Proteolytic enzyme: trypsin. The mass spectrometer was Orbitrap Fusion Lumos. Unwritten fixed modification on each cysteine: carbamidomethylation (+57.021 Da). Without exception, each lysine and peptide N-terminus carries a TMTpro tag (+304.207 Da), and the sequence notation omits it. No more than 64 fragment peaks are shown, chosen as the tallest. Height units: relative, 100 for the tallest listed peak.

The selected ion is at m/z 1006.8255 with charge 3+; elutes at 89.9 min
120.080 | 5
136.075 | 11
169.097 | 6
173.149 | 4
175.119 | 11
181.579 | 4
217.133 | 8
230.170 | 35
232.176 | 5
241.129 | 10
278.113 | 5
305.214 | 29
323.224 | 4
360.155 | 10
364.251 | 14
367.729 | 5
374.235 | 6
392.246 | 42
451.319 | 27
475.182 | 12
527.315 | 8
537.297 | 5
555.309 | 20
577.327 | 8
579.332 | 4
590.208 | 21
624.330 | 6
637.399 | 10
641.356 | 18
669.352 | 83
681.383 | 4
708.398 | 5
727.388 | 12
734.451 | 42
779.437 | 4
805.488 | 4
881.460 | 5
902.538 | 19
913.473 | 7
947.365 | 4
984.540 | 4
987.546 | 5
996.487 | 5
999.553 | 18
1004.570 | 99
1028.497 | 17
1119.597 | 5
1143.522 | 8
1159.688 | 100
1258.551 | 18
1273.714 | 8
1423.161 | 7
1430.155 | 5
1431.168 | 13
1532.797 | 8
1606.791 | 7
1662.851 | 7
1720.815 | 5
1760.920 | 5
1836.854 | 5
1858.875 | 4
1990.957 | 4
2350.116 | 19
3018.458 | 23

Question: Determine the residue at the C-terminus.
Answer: Lysine (K).

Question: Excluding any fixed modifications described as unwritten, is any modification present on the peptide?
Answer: No, nothing to report.

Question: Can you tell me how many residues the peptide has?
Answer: It contains 20 residues.

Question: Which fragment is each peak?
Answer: 120.080 (F immonium), 136.075 (Y immonium), 169.097 (internal PA), 278.113 (internal YN), 305.214 (whole tag), 360.155 (internal PFD), 364.251 (a1+), 367.729 (y3++), 392.246 (b1+), 451.319 (y1+), 475.182 (internal PFDD), 527.315 (a2+), 537.297 (b2-H2O+), 555.309 (b2+), 590.208 (internal PFDDD), 637.399 (y2+), 641.356 (a3+), 669.352 (b3+), 734.451 (y3+), 805.488 (y4+), 902.538 (y5+), 913.473 (b5+), 1028.497 (b6+), 1143.522 (b7+), 1159.688 (y7+), 1258.551 (b8+), 1532.797 (y10+), 1760.920 (y12+), 1990.957 (y14+), 2350.116 (y17+), 3018.458 (parent+)

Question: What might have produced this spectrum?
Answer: SYNPFDDDVEEEDTRPAPWK (confident, 99%)